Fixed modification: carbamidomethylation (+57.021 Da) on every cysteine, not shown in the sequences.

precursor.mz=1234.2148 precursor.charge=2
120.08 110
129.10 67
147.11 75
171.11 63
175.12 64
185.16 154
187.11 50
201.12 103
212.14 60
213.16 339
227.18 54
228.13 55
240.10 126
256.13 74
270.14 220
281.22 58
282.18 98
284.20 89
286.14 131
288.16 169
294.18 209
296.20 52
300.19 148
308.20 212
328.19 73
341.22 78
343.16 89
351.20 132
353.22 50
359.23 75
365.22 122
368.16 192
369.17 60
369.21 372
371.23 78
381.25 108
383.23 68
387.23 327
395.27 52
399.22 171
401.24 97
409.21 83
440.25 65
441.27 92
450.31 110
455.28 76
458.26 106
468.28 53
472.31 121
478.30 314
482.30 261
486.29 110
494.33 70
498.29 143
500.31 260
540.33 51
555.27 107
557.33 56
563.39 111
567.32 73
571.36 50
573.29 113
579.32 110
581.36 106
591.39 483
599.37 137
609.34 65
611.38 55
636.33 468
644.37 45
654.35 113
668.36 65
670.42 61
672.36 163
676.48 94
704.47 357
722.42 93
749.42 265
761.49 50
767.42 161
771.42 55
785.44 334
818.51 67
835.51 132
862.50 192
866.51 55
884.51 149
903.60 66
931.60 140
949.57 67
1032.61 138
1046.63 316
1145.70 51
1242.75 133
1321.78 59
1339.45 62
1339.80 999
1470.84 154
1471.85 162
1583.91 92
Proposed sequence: IVSSLVADVIMPPLGLLIGGIDFK
How sure: near certain
Alternative assignments: none found
Elemental formula: C116H195N25O31S
Calculated mass: 2466.4172 Da
Error: -0.9 ppm
Explained intensity: 67%
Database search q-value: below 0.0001
Residues whose order the peaks leave open: I1-V2, G15-L16, G20-I21
What each peak is:
147.11,y1
294.18,y2
409.21,y3
579.32,y5
636.33,y6
749.42,y7
862.50,y8
1032.61,y10
1145.70,y11
1242.75,y12
1339.80,y13
1470.84,y14
1583.91,y15
213.16,b2
300.19,b3
387.23,b4
500.31,b5
599.37,b6
670.42,b7
785.44,b8
884.51,b9
129.10,y1-H2O
1321.78,y13-H2O
282.18,b3-H2O
369.21,b4-H2O
482.30,b5-H2O
767.42,b8-H2O
866.51,b9-H2O
185.16,a2
359.23,a4
472.31,a5
171.11,internal VA
187.11,internal VS
201.12,internal SL
227.18,internal LL
228.13,internal IGG
270.14,internal SSL-H2O
284.20,internal LVA
286.14,internal VAD
288.16,internal SSL
308.20,internal PPL
328.19,internal DVI
341.22,internal LIGG
343.16,internal GGID
365.22,internal PPLG
371.23,internal SLVA
381.25,internal PLGL
399.22,internal LVAD
478.30,internal PPLGL
494.33,internal PLGLL
591.39,internal PPLGLL
120.08,immonium F
1471.85,y14 13C

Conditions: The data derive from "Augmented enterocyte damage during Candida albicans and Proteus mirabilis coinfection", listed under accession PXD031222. Species in the dataset: Candida albicans and Proteus mirabilis HI4320. The proteins had been digested by trypsin. The measurements were made on Q Exactive HF.